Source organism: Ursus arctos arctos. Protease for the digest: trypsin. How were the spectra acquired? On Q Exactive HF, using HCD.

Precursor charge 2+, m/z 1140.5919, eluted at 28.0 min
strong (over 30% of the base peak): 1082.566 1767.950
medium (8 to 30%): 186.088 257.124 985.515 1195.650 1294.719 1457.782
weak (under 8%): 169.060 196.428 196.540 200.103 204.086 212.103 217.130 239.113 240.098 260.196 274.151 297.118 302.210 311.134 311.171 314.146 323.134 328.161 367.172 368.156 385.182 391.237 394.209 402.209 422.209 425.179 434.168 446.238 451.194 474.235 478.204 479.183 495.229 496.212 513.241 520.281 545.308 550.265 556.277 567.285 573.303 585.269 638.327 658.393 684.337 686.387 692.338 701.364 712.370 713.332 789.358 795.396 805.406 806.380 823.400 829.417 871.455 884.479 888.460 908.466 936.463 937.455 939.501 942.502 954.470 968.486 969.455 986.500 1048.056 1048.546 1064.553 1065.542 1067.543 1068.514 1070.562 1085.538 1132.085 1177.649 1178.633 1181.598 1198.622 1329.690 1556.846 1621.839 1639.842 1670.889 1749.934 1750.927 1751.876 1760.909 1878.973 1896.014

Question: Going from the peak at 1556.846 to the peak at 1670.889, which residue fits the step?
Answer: Here the gap is 114.043, a match for asparagine (N) with its residue mass of 114.043.

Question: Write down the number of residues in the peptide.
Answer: Residues: 20.

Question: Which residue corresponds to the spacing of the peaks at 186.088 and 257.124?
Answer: The interval measures 71.036 and matches alanine (A), residue mass 71.037.

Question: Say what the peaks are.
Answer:
260.196 y2
391.237 y3
520.281 y4
888.460 y7
985.515 y8
1082.566 y9
1195.650 y10
1294.719 y11
1457.782 y12
1556.846 y13
1670.889 y14
1767.950 y15
884.479 y15^2
1896.014 y16
1048.056 y18^2
186.088 b2
257.124 b3
385.182 b4
513.241 b5
823.400 b8
1085.538 b10
1198.622 b11
1760.909 b16
1067.543 b19^2
968.486 y8-17
1064.553 y9-18
1065.542 y9-17
1177.649 y10-18
1178.633 y10-17
1749.934 y15-18
1750.927 y15-17
1878.973 y16-17
939.501 y16-18^2
169.060 b2-17
239.113 b3-18
240.098 b3-17
367.172 b4-18
368.156 b4-17
495.229 b5-18
496.212 b5-17
806.380 b8-17
1068.514 b10-17
1181.598 b11-17
936.463 b17-18^2
1132.085 precursor-17^2
200.103 internal-QA
212.103 internal-PN
311.171 internal-PNV
328.161 internal-QAQ
474.235 internal-PNVY
573.303 internal-PNVYV
686.387 internal-PNVYVL
692.338 internal-PPPRDE

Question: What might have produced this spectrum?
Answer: GQAQQPNVYVLPPPRDEMIK, probability 0.99

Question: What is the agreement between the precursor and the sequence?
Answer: Theoretical m/z = 1140.5939, thus error = -1.7 ppm.

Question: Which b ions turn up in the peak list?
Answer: b2, b3, b4, b5, b8, b10, b11, b16 and b19.

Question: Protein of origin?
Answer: Ig-like domain-containing protein (A0A452RR23, Ursus americanus), residues 241 to 260 (not unique: other genes encoding it, 9).